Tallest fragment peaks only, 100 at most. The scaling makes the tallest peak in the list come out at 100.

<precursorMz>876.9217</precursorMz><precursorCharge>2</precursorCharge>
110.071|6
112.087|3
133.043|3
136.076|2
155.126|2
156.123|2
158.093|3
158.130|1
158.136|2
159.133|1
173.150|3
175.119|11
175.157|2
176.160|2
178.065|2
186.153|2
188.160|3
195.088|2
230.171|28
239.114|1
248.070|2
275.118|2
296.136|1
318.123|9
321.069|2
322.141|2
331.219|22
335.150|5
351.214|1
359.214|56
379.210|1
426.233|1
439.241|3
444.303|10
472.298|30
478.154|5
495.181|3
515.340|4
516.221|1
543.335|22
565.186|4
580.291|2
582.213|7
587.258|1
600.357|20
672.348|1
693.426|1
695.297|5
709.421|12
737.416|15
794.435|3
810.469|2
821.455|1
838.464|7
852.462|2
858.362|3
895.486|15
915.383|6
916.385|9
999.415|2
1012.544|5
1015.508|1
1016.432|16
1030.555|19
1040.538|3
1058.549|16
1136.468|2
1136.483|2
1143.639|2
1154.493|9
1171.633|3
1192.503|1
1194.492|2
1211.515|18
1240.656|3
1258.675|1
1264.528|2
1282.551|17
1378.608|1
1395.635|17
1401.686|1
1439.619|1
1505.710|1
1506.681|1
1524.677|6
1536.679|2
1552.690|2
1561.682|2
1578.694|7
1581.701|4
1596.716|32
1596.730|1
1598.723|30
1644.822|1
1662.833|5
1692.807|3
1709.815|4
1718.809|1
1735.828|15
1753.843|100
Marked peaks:
y1 +R 175.12
y2 +C[+57.0215] 335.15
y3 +C[+57.0215] 495.18
y4 +S 582.21
y5 +L 695.30
y6 +Y 858.36
y7 +G 915.38
y8 +T 1016.43
b1 +[+229.1629]-E 359.21
b2 +L 472.30
b3 +A 543.34
b4 +G 600.36
b5 +H 737.42
b6 +T 838.46
b7 +G 895.49
b8 +Y 1058.55
b9 +L 1171.63
b10 +S 1258.68
y1-NH3 158.09
y2-NH3 318.12
y3-NH3 478.15
y4-NH3 565.19
y9-NH3 1136.47
y10-H2O 1192.50
y11-NH3 1264.53
b7-H2O 2+ 439.24
b8-H2O 1040.54
b10-H2O 1240.66
a1 331.22
a2 444.30
a3 515.34
a5 709.42
a6 810.47
a8 1030.56
a9 1143.64
int. GH 195.09
int. HT 239.11
int. SC[+57.0215] 248.07
int. GHT 296.14
int. C[+57.0215]C[+57.0215] 321.07
int. TGY 322.14
int. LAGH 379.21
Imm-H 110.07
Imm-R-NH3 112.09
Imm-C(cam) 133.04
Imm-Y 136.08
tag ion 230.17
Assignment: [+229.1629]-ELAGHTGYLSC[+57.0215]C[+57.0215]R, 0.99
PTMs: a TMT 6/10/11-plex tag on the N-terminus, carbamidomethylation on C11 and carbamidomethylation on C12 | Mass error: +0.1 ppm | Bonds covered: 12 of 12 | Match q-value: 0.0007 | Protein: Guanine nucleotide-binding protein G(I)/G(S)/G(T) subunit beta-1 (GNB1, P62873) | Position in protein: 138-150 | Protein's organism: Homo sapiens | Observed mass: 1751.829 Da | Order taken from the database: none

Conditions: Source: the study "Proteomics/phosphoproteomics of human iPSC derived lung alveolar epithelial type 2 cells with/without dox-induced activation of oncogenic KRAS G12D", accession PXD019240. Sample from Homo sapiens. The digesting enzyme was trypsin. The measurements were made on Q Exactive HF-X. The peak lists were processed by MaxQuant, which moves fragments of known charge to their 1+ m/z.